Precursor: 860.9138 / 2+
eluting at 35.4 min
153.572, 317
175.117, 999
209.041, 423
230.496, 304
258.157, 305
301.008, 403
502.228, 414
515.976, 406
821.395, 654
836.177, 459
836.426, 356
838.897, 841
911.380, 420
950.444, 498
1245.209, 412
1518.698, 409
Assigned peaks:
mz,ion
175.117,y1
821.395,y8
950.444,y9
258.157,b2
502.228,b4
Suggested sequence: TRDEGIVEGTTQGMAR
P(correct): 90%
Next best: none
PTMs: none
Molecular formula: C68H117N23O27S
Theoretical neutral mass: 1719.8210 Da
Cleavages seen: 5 of 15
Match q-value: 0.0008
Organism: Nitrospira moscoviensis
Residues the ladder does not order: T1-R2, D3-E4, G5-V7, G9-A15

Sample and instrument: Material from Nitrospira moscoviensis was analysed. The digesting enzyme was trypsin. The mass spectrometer used for acquisition was Q Exactive.